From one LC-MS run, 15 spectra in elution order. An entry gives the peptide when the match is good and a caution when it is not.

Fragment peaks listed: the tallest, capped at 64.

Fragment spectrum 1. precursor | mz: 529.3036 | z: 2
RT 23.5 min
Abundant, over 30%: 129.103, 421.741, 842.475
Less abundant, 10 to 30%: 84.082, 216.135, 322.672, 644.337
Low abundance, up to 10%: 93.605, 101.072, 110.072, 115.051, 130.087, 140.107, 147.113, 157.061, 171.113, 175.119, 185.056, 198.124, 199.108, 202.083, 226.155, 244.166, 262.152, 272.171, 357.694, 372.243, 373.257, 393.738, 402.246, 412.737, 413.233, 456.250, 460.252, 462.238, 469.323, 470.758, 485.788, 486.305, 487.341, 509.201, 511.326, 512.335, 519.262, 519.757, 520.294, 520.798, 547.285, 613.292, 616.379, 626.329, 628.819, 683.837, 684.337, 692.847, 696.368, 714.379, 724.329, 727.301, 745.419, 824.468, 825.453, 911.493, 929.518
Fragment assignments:
| m/z | ion |
|---|---|
| 147.113 | y1 |
| 616.379 | y4 |
| 745.419 | y5 |
| 842.475 | y6 |
| 421.741 | y6^2 |
| 485.788 | y7^2 |
| 216.135 | b2 |
| 911.493 | b7 |
| 456.250 | b7^2 |
| 129.103 | y1-18 |
| 130.087 | y1-17 |
| 824.468 | y6-18 |
| 825.453 | y6-17 |
| 412.737 | y6-18^2 |
| 198.124 | b2-18 |
| 199.108 | b2-17 |
| 520.294 | precursor-18^2 |
| 226.155 | internal-KP |
| 696.368 | internal-PERK[+56.0262]E |
| 84.082 | immonium K-17 |
Suggested sequence: SKPERK[+56.0262]EK
Certainty: 90%
Modified residues: propionylation on K6

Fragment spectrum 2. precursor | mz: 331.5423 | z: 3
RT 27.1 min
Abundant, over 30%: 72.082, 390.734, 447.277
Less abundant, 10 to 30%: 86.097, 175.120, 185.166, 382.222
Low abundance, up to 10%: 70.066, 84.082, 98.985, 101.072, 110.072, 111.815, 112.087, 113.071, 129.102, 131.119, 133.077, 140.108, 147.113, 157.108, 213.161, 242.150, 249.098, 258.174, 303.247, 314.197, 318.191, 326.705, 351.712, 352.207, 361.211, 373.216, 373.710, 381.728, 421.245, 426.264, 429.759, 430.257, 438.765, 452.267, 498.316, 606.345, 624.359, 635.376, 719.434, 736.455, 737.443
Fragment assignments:
| m/z | ion |
|---|---|
| 175.120 | y1 |
| 258.174 | y3^2 |
| 326.705 | y4^2 |
| 390.734 | y5^2 |
| 447.277 | y6^2 |
| 213.161 | b2 |
| 157.108 | y1-18 |
| 314.197 | y2-17 |
| 498.316 | y3-17 |
| 635.376 | y4-17 |
| 318.191 | y4-17^2 |
| 382.222 | y5-17^2 |
| 438.765 | y6-17^2 |
| 185.166 | a2 |
| 242.150 | internal-LQ |
| 606.345 | internal-QHK[+56.0262]R |
| 72.082 | immonium V |
| 86.097 | immonium L/I |
| 101.072 | immonium Q |
| 110.072 | immonium H |
| 112.087 | immonium R-17 |
Suggested sequence: VLQHK[+56.0262]RR
Certainty: 90%
Modified residues: propionylation on K5

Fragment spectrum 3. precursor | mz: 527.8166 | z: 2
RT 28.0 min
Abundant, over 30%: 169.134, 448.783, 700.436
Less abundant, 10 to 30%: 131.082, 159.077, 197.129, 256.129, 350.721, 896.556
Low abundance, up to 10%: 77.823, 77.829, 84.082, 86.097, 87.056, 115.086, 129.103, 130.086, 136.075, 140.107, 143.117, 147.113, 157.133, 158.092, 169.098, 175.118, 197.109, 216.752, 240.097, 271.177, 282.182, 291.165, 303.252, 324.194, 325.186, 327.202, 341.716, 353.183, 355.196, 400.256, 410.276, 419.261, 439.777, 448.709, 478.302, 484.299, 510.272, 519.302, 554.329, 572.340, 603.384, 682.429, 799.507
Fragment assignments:
| m/z | ion |
|---|---|
| 147.113 | y1 |
| 291.165 | y3 |
| 419.261 | y4 |
| 603.384 | y5 |
| 700.436 | y6 |
| 350.721 | y6^2 |
| 799.507 | y7 |
| 400.256 | y7^2 |
| 896.556 | y8 |
| 448.783 | y8^2 |
| 484.299 | y9^2 |
| 159.077 | b2 |
| 256.129 | b3 |
| 355.196 | b4 |
| 129.103 | y1-18 |
| 130.086 | y1-17 |
| 682.429 | y6-18 |
| 341.716 | y6-18^2 |
| 439.777 | y8-18^2 |
| 131.082 | a2 |
| 327.202 | a4 |
| 519.302 | precursor-17^2 |
| 169.098 | internal-AP |
| 169.134 | internal-PV-28 |
| 197.129 | internal-PV |
| 282.182 | internal-PK[+56.0262] |
| 410.276 | internal-PK[+56.0262]K |
| 478.302 | internal-PVPK[+56.0262] |
| 554.329 | internal-PK[+56.0262]KGS |
| 84.082 | immonium K-17 |
Suggested sequence: SAPVPK[+56.0262]KGSK
Certainty: 90%
Modified residues: propionylation on K6

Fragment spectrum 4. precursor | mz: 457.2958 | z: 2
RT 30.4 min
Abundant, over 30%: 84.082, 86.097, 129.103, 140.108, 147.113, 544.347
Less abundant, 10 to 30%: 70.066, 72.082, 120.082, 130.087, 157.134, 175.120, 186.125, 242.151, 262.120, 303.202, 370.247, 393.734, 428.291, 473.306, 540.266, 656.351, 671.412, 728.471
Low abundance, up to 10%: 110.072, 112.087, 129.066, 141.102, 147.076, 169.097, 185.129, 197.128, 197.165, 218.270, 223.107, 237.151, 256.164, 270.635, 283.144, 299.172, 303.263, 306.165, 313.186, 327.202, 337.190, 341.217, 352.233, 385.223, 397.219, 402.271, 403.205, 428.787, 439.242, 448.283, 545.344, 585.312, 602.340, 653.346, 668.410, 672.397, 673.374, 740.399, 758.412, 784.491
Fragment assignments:
| m/z | ion |
|---|---|
| 147.113 | y1 |
| 303.202 | y3 |
| 402.271 | y4 |
| 473.306 | y5 |
| 544.347 | y6 |
| 728.471 | y7 |
| 428.787 | y8^2 |
| 186.125 | b2 |
| 370.247 | b3 |
| 668.410 | b7 |
| 129.103 | y1-18 |
| 130.087 | y1-17 |
| 169.097 | b2-17 |
| 352.233 | b3-18 |
| 242.151 | internal-AAV |
| 256.164 | internal-VGV |
| 299.172 | internal-AAVG |
| 327.202 | internal-K[+56.0262]AA |
| 72.082 | immonium V |
| 84.082 | immonium K-17 |
Suggested sequence: GKK[+56.0262]AAVGVK
Certainty: 90%
Modified residues: propionylation on K3

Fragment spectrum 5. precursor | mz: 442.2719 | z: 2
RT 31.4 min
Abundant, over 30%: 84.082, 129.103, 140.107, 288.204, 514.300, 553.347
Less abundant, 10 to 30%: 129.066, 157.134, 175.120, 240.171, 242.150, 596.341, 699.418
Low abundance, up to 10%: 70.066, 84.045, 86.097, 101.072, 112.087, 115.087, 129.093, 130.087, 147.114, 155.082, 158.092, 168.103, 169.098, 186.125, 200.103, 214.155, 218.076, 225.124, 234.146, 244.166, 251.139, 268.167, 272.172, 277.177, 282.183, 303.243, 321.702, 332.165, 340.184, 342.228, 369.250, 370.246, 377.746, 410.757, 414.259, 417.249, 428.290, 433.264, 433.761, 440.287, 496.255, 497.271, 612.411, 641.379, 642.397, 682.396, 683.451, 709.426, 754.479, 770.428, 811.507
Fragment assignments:
| m/z | ion |
|---|---|
| 175.120 | y1 |
| 288.204 | y2 |
| 417.249 | y3 |
| 514.300 | y4 |
| 642.397 | y5 |
| 321.702 | y5^2 |
| 699.418 | y6 |
| 242.150 | b2 |
| 370.246 | b3 |
| 596.341 | b5 |
| 709.426 | b6 |
| 158.092 | y1-17 |
| 497.271 | y4-17 |
| 682.396 | y6-17 |
| 225.124 | b2-17 |
| 157.134 | a1 |
| 214.155 | a2 |
| 433.264 | precursor-18^2 |
| 433.761 | precursor-17^2 |
| 186.125 | internal-GK |
| 70.066 | immonium P |
| 84.045 | immonium E-18 |
| 84.082 | immonium K-17 |
| 86.097 | immonium L/I |
| 112.087 | immonium R-17 |
Suggested sequence: K[+56.0262]GKPELR
Certainty: 75%
Other contenders: [+56.0262]-KGKPELR, 10%

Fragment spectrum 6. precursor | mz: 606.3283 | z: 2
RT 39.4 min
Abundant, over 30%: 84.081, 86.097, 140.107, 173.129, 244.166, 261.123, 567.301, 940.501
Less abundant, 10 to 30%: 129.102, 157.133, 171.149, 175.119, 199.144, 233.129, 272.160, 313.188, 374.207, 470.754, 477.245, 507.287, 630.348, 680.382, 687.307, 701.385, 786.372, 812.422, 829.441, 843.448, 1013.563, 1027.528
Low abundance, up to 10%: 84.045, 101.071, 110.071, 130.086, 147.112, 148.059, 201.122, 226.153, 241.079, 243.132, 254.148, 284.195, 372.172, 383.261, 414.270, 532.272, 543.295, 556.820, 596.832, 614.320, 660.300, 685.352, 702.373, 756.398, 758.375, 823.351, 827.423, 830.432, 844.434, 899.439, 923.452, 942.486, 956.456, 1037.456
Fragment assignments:
| m/z | ion |
|---|---|
| 175.119 | y1 |
| 567.301 | y5 |
| 680.382 | y6 |
| 843.448 | y7 |
| 940.501 | y8 |
| 470.754 | y8^2 |
| 1027.528 | y9 |
| 272.160 | b2 |
| 532.272 | b4 |
| 829.441 | b7 |
| 254.148 | b2-18 |
| 812.422 | b7-17 |
| 157.133 | a1 |
| 244.166 | a2 |
| 233.129 | internal-PY-28 |
| 261.123 | internal-PY |
| 374.207 | internal-PYL |
| 86.097 | immonium L/I |
| 110.071 | immonium H |
Suggested sequence: K[+56.0262]SPYLPSAHR
Certainty: 90%
Modified residues: propionylation on K1

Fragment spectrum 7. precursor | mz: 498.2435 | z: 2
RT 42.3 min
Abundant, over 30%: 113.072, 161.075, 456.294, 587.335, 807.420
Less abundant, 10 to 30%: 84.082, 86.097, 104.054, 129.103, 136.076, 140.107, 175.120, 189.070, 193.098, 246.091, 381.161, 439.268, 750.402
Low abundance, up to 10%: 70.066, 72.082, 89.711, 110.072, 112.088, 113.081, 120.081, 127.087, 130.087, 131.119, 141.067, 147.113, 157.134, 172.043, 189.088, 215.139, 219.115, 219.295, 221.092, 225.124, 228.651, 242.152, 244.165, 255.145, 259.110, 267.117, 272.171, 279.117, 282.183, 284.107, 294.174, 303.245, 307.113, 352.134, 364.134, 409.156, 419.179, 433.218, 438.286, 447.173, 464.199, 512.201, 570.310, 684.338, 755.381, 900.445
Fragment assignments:
| m/z | ion |
|---|---|
| 175.120 | y1 |
| 456.294 | y3 |
| 587.335 | y4 |
| 294.174 | y4^2 |
| 750.402 | y5 |
| 807.420 | y6 |
| 189.070 | b2 |
| 246.091 | b3 |
| 409.156 | b4 |
| 438.286 | y3-18 |
| 439.268 | y3-17 |
| 570.310 | y4-17 |
| 161.075 | a2 |
| 381.161 | a4 |
| 193.098 | internal-GY-28 |
| 221.092 | internal-GY |
| 282.183 | internal-PK[+56.0262] |
| 352.134 | internal-MGY |
| 70.066 | immonium P |
| 104.054 | immonium M |
| 112.088 | immonium R-17 |
| 136.076 | immonium Y |
Suggested sequence: GMGYMPK[+56.0262]R
Certainty: 90%
Modified residues: propionylation on K7

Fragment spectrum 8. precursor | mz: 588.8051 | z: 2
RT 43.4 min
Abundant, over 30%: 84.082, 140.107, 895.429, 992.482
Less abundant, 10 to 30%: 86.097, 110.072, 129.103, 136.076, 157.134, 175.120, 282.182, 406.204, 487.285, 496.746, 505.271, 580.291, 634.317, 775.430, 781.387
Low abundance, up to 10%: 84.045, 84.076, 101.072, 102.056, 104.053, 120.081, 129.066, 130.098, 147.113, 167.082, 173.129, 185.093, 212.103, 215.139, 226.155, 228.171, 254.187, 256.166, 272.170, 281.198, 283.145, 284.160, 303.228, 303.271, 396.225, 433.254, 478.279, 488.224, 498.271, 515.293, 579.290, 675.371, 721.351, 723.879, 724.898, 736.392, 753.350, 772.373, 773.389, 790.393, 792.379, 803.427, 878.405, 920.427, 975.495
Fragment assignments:
| m/z | ion |
|---|---|
| 175.120 | y1 |
| 406.204 | y4 |
| 505.271 | y5 |
| 634.317 | y6 |
| 781.387 | y7 |
| 895.429 | y8 |
| 992.482 | y9 |
| 496.746 | y9^2 |
| 282.182 | b2 |
| 396.225 | b3 |
| 878.405 | y8-17 |
| 157.134 | a1 |
| 254.187 | a2 |
| 580.291 | precursor-17^2 |
| 84.045 | immonium E-18 |
| 102.056 | immonium E |
| 120.081 | immonium F |
Suggested sequence: K[+56.0262]PNFEVGSSR
Certainty: 90%
Modified residues: propionylation on K1

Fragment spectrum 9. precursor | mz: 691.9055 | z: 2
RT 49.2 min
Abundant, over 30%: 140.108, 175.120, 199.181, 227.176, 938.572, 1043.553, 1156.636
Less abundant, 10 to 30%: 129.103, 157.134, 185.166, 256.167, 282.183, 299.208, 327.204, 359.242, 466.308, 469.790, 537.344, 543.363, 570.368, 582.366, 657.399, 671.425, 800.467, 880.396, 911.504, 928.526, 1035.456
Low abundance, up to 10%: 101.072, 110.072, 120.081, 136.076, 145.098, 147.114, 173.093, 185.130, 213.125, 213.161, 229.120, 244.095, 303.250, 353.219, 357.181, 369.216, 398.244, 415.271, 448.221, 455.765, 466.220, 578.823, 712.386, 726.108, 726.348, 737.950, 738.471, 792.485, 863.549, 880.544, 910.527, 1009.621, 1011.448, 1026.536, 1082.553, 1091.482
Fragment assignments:
| m/z | ion |
|---|---|
| 175.120 | y1 |
| 359.242 | y2 |
| 543.363 | y3 |
| 671.425 | y4 |
| 800.467 | y5 |
| 928.526 | y6 |
| 1043.553 | y7 |
| 1156.636 | y8 |
| 578.823 | y8^2 |
| 227.176 | b2 |
| 712.386 | b6 |
| 911.504 | y6-17 |
| 455.765 | y6-18^2 |
| 1026.536 | y7-17 |
| 199.181 | a2 |
| 229.120 | internal-LD |
| 244.095 | internal-DQ |
| 357.181 | internal-LDQ |
| 101.072 | immonium Q |
Suggested sequence: LLLDQEQK[+56.0262]K[+56.0262]R
Certainty: 90%
Modified residues: propionylation on K8 and propionylation on K9

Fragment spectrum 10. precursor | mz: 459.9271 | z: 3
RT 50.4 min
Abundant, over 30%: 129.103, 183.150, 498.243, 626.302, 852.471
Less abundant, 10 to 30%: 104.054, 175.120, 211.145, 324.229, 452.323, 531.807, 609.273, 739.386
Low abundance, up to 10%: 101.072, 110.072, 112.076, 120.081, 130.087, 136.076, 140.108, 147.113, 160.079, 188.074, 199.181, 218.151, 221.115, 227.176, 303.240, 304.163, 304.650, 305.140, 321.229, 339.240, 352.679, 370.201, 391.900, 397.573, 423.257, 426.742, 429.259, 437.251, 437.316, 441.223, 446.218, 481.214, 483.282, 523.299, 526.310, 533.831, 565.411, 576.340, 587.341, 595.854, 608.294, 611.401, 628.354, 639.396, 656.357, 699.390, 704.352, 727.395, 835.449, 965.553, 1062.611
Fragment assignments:
| m/z | ion |
|---|---|
| 175.120 | y1 |
| 304.163 | y2 |
| 441.223 | y3 |
| 221.115 | y3^2 |
| 498.243 | y4 |
| 626.302 | y5 |
| 739.386 | y6 |
| 370.201 | y6^2 |
| 852.471 | y7 |
| 426.742 | y7^2 |
| 965.553 | y8 |
| 483.282 | y8^2 |
| 1062.611 | y9 |
| 531.807 | y9^2 |
| 526.310 | b4 |
| 639.396 | b5 |
| 481.214 | y4-17 |
| 608.294 | y5-18 |
| 609.273 | y5-17 |
| 304.650 | y5-18^2 |
| 305.140 | y5-17^2 |
| 835.449 | y7-17 |
| 523.299 | y9-17^2 |
| 611.401 | a5 |
| 183.150 | internal-PI-28 |
| 199.181 | internal-IL-28 |
| 211.145 | internal-PI |
| 227.176 | internal-IL |
| 324.229 | internal-PIL |
| 437.316 | internal-PILL |
| 101.072 | immonium Q |
| 104.054 | immonium M |
| 110.072 | immonium H |
Suggested sequence: MK[+56.0262]PILLQGHER
Certainty: 80%
Other contenders: none of these, 20%

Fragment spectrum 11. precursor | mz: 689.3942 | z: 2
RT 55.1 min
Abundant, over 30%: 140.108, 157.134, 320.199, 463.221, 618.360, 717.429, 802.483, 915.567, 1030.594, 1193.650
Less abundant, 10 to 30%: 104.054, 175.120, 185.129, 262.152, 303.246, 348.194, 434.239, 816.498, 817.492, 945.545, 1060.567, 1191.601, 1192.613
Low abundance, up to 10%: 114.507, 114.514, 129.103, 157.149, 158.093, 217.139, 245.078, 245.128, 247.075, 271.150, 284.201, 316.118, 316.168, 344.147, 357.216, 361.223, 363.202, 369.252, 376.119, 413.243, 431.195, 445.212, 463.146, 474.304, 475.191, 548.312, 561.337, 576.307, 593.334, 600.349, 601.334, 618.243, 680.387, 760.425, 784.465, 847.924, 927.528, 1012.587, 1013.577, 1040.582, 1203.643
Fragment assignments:
| m/z | ion |
|---|---|
| 175.120 | y1 |
| 262.152 | y2 |
| 361.223 | y3 |
| 474.304 | y4 |
| 561.337 | y5 |
| 618.360 | y6 |
| 802.483 | y7 |
| 915.567 | y8 |
| 1030.594 | y9 |
| 1193.650 | y10 |
| 348.194 | b2 |
| 463.221 | b3 |
| 576.307 | b4 |
| 760.425 | b5 |
| 158.093 | y1-17 |
| 245.128 | y2-17 |
| 600.349 | y6-18 |
| 601.334 | y6-17 |
| 784.465 | y7-18 |
| 1012.587 | y9-18 |
| 1013.577 | y9-17 |
| 445.212 | b3-18 |
| 593.334 | b10-18^2 |
| 157.134 | a1 |
| 320.199 | a2 |
| 548.312 | a4 |
| 680.387 | precursor-18^2 |
| 357.216 | internal-GSLV |
| 413.243 | internal-DLK[+56.0262] |
Suggested sequence: K[+56.0262]YDLK[+56.0262]GSLVSR
Certainty: 85%
Other contenders: [+56.0262]-KYDLK[+56.0262]GSLVSR, 5%
Modified residues: propionylation on K1 and propionylation on K5

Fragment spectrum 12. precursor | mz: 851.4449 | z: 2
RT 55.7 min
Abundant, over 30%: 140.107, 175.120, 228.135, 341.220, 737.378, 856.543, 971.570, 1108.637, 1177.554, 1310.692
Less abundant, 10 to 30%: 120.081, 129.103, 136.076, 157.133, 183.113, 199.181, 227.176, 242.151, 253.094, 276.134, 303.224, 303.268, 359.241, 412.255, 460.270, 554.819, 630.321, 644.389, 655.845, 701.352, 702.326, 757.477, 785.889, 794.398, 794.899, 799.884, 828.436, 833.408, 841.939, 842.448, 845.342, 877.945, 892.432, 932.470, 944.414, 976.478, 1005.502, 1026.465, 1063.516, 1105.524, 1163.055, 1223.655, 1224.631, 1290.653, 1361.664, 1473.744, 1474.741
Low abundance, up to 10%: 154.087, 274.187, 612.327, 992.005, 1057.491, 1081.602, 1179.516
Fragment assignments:
| m/z | ion |
|---|---|
| 175.120 | y1 |
| 274.187 | y2 |
| 460.270 | y3 |
| 644.389 | y4 |
| 757.477 | y5 |
| 856.543 | y6 |
| 971.570 | y7 |
| 1108.637 | y8 |
| 554.819 | y8^2 |
| 1223.655 | y9 |
| 612.327 | y9^2 |
| 1310.692 | y10 |
| 655.845 | y10^2 |
| 1473.744 | y11 |
| 737.378 | y11^2 |
| 794.398 | y12^2 |
| 228.135 | b2 |
| 845.342 | b7 |
| 944.414 | b8 |
| 1057.491 | b9 |
| 785.889 | y12-17^2 |
| 841.939 | precursor-18^2 |
| 253.094 | internal-DH |
| 136.076 | immonium Y |
| 794.899 | y12^2 iso1 |
| 842.448 | precursor-18^2 iso1 |
| 1474.741 | y11 iso1 |
Suggested sequence: LNYSDHDVIK[+56.0262]WVR picked at isotope +1
Certainty: 90%
Modified residues: propionylation on K10

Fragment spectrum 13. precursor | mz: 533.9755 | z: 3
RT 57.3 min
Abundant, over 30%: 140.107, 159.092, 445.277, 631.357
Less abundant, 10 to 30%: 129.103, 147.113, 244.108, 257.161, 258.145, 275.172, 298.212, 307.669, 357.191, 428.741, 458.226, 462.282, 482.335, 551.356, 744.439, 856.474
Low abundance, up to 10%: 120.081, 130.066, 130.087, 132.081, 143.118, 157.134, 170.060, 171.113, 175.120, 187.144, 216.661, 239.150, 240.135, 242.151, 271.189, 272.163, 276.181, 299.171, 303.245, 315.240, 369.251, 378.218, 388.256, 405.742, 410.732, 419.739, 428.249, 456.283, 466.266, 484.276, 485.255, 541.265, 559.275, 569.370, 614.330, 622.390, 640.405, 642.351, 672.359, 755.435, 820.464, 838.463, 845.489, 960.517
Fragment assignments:
| m/z | ion |
|---|---|
| 147.113 | y1 |
| 275.172 | y2 |
| 388.256 | y3 |
| 445.277 | y4 |
| 631.357 | y5 |
| 744.439 | y6 |
| 845.489 | y7 |
| 960.517 | y8 |
| 298.212 | b2 |
| 482.335 | b3 |
| 569.370 | b4 |
| 640.405 | b5 |
| 755.435 | b6 |
| 378.218 | b6^2 |
| 856.474 | b7 |
| 428.741 | b7^2 |
| 129.103 | y1-18 |
| 130.087 | y1-17 |
| 257.161 | y2-18 |
| 258.145 | y2-17 |
| 428.249 | y4-17 |
| 614.330 | y5-17 |
| 307.669 | y5-17^2 |
| 551.356 | b4-18 |
| 276.181 | b4-18^2 |
| 622.390 | b5-18 |
| 838.463 | b7-18 |
| 419.739 | b7-18^2 |
| 143.118 | internal-GI-28 |
| 171.113 | internal-GI |
| 242.151 | internal-IQ |
| 244.108 | internal-WG |
| 272.163 | internal-K[+56.0262]S |
| 299.171 | internal-GIQ |
| 357.191 | internal-LWG |
| 369.251 | internal-K[+56.0262]K[+56.0262] |
| 456.283 | internal-K[+56.0262]K[+56.0262]S |
| 458.226 | internal-K[+56.0262]SAD |
| 485.255 | internal-WGIQ |
| 159.092 | immonium W |
Suggested sequence: LK[+56.0262]K[+56.0262]SADTLWGIQK
Certainty: 75%
Other contenders: none of these, 25%

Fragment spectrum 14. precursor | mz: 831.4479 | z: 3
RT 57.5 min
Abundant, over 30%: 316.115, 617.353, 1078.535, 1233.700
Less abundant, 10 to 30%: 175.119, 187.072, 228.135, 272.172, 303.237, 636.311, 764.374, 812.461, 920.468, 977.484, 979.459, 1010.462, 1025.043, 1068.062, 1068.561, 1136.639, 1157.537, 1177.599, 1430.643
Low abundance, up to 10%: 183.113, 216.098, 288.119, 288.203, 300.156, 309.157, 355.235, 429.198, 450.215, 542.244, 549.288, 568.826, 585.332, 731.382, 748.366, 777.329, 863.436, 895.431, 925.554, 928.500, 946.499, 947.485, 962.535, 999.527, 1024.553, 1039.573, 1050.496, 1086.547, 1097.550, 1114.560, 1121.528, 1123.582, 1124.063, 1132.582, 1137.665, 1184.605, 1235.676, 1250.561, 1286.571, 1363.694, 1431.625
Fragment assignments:
| m/z | ion |
|---|---|
| 175.119 | y1 |
| 450.215 | y4 |
| 549.288 | y5 |
| 636.311 | y6 |
| 764.374 | y7 |
| 863.436 | y8 |
| 920.468 | y9 |
| 977.484 | y10 |
| 1078.535 | y11 |
| 1177.599 | y12 |
| 1363.694 | y14 |
| 946.499 | y18^2 |
| 1024.553 | y20^2 |
| 1068.062 | y21^2 |
| 228.135 | b3 |
| 1123.582 | y22-17^2 |
| 216.098 | internal-TGG |
| 1068.561 | y21^2 iso1 |
Suggested sequence: GAVQSGVDK[+56.0262]TKSVVTGGVQSVMGSR picked at isotope +2
Certainty: 25%
Other contenders: GAVQSGVDKTK[+56.0262]SVVTGGVQSVMGSR picked at isotope +2, 15%; none of these, 60%

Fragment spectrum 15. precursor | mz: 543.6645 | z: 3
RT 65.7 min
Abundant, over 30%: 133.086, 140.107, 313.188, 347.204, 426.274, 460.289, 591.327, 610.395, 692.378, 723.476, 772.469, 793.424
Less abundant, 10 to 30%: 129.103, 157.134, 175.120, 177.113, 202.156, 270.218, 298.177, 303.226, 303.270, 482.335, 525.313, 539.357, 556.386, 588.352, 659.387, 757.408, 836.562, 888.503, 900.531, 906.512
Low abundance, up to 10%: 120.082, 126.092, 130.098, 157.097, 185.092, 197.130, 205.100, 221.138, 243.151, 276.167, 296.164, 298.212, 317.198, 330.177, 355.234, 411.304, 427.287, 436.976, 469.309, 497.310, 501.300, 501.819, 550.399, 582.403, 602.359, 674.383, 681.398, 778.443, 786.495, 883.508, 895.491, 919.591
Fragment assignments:
| m/z | ion |
|---|---|
| 175.120 | y1 |
| 276.167 | y2 |
| 347.204 | y3 |
| 460.289 | y4 |
| 591.327 | y5 |
| 296.164 | y5^2 |
| 692.378 | y6 |
| 793.424 | y7 |
| 906.512 | y8 |
| 298.212 | b2 |
| 482.335 | b3 |
| 539.357 | b4 |
| 610.395 | b5 |
| 723.476 | b6 |
| 836.562 | b7 |
| 469.309 | b8^2 |
| 330.177 | y3-17 |
| 888.503 | y8-18 |
| 501.300 | y9-18^2 |
| 919.591 | b8-18 |
| 157.134 | a1 |
| 270.218 | a2 |
| 582.403 | a5 |
| 313.188 | internal-K[+56.0262]GA |
| 355.234 | internal-LK[+56.0262]G |
| 426.274 | internal-LK[+56.0262]GA |
Suggested sequence: K[+56.0262]LK[+56.0262]GAILTTMLATR
Certainty: 55%
Other contenders: [+56.0262]-KLK[+56.0262]GAILTTMLATR, 15%; none of these, 30%

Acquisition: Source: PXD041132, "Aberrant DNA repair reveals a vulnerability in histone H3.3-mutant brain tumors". The sample under study is from Homo sapiens. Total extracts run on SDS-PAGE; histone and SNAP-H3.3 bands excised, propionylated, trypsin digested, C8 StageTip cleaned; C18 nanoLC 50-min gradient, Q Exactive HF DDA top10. Sample conditions: strain: U2OS; material: cells (histone gel bands from total extract). Digest: trypsin. Run on Q Exactive HF, fragmented with HCD.